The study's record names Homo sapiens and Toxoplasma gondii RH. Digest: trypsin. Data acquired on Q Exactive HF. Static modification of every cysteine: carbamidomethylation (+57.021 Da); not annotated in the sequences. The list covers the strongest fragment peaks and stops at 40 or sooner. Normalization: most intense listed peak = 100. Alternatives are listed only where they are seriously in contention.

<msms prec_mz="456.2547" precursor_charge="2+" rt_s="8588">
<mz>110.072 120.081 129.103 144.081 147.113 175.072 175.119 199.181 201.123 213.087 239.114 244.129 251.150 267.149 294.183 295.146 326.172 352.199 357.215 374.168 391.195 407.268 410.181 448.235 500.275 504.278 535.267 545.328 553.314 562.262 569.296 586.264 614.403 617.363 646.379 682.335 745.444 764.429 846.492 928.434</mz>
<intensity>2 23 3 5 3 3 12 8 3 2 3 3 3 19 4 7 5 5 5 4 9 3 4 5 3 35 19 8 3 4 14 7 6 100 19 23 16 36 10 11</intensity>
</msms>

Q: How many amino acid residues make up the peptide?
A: Number of residues: 7.

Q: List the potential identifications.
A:
- FFLLTDR, 99%

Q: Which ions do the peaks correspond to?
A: 120.08 imm F; 175.12 y1; 244.13 y4-NH3(2+); 267.15 a2; 295.15 b2; 374.17 y3-NH3; 391.20 y3; 504.28 y4; 617.36 y5; 764.43 y6

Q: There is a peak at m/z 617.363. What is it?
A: m/z 617.363 is due to y5, that is, the last 5 residues (LLTDR), charge 1+.

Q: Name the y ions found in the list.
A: y1, y3, y4, y5 and y6.

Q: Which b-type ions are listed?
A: b2.

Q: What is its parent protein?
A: Bacterial alpha-2-macroglobulin MG10 domain-containing protein (BN1205_038390, B9QNR2, Toxoplasma gondii), residues 994 to 1000.